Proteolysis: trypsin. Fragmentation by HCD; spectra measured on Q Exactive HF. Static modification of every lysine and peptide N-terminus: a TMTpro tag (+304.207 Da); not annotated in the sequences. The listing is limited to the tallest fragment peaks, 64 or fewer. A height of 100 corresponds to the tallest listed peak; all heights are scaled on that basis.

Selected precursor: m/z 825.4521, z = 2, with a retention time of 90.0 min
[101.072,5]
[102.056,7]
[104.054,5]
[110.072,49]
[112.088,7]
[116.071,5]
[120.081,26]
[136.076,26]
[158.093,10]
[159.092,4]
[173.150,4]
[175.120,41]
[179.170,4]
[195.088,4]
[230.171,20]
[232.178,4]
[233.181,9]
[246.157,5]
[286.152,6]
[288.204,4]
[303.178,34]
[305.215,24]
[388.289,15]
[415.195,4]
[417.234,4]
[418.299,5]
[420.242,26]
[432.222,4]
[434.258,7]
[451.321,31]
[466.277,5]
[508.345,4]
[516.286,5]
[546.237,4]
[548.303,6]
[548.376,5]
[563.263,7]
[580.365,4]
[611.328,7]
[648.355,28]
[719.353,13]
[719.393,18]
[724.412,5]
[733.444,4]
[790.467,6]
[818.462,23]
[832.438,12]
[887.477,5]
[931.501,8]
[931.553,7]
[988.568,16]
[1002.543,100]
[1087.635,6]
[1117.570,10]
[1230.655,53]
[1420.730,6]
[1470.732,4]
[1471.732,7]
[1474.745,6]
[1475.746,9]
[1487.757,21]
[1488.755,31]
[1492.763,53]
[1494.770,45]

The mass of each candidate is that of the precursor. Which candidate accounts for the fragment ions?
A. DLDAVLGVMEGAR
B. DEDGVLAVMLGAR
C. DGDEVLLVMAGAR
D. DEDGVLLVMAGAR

Choose A, DLDAVLGVMEGAR. b and y ions with a match: 18 for A, 6 for B, 6 for C and 6 for D.

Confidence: 0.99
Fragment matches: 102.056 = imm(E), 104.054 = imm(M), 112.088 = imm(R-NH3), 158.093 = y1-NH3, 175.120 = y1, 246.157 = y2, 286.152 = y3-NH3, 303.178 = y3, 305.215 = tag ion, 415.195 = y4-NH3, 420.242 = b1, 432.222 = y4, 546.237 = y5-NH3, 563.263 = y5, 648.355 = b3, 719.353 = y7, 719.393 = b4, 790.467 = a5, 818.462 = b5, 832.438 = y8, 931.501 = y9, 931.553 = b6, 988.568 = b7, 1002.543 = y10, 1087.635 = b8, 1117.570 = y11, 1230.655 = y12